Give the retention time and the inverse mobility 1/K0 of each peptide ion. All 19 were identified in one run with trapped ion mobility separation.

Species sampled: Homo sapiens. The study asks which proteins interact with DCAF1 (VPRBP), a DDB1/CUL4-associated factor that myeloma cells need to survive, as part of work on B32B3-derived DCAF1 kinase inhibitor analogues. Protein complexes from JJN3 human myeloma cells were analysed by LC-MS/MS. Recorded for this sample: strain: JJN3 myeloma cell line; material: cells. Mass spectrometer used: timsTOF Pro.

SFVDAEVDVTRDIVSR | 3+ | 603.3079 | 91.4 min | 0.884
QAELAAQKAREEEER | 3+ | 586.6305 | 32.6 min | 0.844
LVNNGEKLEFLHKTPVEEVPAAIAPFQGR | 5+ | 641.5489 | 89.6 min | 0.931
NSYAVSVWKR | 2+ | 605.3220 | 49.3 min | 0.920
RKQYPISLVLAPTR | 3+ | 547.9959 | 64.8 min | 0.815
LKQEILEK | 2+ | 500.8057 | 34.0 min | 0.832
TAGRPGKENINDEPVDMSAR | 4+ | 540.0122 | 42.8 min | 0.794
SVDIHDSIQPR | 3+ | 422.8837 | 44.3 min | 0.727
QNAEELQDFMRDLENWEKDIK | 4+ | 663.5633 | 109.3 min | 0.875
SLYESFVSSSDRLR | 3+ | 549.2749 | 77.3 min | 0.842
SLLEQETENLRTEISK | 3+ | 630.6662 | 85.8 min | 0.848
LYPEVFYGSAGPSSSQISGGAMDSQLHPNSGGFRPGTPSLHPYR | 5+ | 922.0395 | 89.3 min | 1.006
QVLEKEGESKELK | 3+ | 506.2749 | 32.1 min | 0.793
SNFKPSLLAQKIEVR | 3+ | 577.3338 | 65.7 min | 0.867
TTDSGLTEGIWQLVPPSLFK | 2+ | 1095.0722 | 113.7 min | 1.216
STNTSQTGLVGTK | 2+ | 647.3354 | 34.3 min | 0.916
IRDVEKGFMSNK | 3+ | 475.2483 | 39.6 min | 0.762
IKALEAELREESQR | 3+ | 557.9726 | 49.8 min | 0.819
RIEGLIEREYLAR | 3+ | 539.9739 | 63.1 min | 0.831